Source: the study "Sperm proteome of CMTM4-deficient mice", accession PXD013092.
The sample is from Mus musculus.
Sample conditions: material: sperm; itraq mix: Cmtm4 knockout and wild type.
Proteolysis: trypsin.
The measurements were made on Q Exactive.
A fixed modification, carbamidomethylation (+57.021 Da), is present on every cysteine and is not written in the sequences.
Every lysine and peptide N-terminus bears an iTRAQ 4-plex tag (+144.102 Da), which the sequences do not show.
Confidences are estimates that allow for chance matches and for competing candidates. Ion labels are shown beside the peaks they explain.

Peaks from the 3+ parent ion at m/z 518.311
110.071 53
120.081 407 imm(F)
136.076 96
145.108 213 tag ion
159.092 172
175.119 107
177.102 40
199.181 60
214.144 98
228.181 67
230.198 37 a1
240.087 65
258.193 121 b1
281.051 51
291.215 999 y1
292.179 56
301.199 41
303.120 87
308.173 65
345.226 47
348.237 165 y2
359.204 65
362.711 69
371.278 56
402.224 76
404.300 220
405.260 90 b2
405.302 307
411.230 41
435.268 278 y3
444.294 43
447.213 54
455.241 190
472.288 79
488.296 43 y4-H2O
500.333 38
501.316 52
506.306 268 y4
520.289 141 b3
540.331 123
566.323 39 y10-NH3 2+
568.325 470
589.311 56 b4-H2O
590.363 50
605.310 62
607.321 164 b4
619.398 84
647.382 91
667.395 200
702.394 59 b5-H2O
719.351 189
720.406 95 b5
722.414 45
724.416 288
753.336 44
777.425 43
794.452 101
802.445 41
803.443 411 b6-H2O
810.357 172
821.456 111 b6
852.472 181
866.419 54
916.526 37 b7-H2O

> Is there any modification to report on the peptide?
No, none to report.

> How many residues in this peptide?
12 residues in total.

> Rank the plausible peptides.
LFDSLTLLASGK
Probability correct: 0.99

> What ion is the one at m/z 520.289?
The identity of the m/z 520.289 peak is b3: the first 3 residues (LFD), charge 1+.

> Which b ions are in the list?
b1, b2, b3, b4, b5 and b6.

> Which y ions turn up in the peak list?
y1, y2, y3 and y4.

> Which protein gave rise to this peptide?
Broad substrate specificity ATP-binding cassette transporter ABCG2 (Abcg2, Q7TMS5), residues 251 to 262.